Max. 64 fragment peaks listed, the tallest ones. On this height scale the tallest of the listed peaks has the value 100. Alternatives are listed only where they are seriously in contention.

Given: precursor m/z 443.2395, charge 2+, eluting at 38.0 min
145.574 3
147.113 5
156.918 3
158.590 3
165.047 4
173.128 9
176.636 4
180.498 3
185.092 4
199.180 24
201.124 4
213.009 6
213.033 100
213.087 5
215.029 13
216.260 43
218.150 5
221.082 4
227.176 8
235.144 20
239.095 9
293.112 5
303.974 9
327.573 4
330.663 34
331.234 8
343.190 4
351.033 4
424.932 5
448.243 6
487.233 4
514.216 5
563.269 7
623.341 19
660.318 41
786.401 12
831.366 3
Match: VYYELAK [0.98]
Chemical formula: C43H64N8O12 | Monoisotopic mass: 884.4644 Da | Mass error: +0.1 ppm | Cleavages seen: 5 of 6 | Protein match: 2-oxoglutarate dehydrogenase-like, mitochondrial (ogdhl, E7FGK9) | Measured neutral mass: 884.464 Da | Residues whose order the peaks leave open: Y3-E4
Identified fragments: 147.11 y(1) +K; 218.15 y(2) +A; 331.23 y(3) +L; 623.34 y(5) +YE; 786.40 y(6) +Y; 201.12 y(2)-NH3; 235.14 a(2)

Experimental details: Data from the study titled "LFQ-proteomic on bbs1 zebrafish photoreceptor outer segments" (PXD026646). Species of origin: Danio rerio. Study of the role of Bbs1/BBSome in zebrafish photoreceptor outer segment protein composition. Outer segments were mechanically isolated and sucrose-gradient enriched from adult (5 month) zygotic bbs1 mutants and wild-type sibling controls (4 pooled samples each) and analysed by label-free quantitative proteomics. Recorded for this sample: material: photoreceptor outer segments (retina); genotype: bbs1 knockout; time: adult, 5 months; extract: sucrose gradient enriched outer segments. Protease used: trypsin. Instrument = Q Exactive HF; fragmentation = HCD.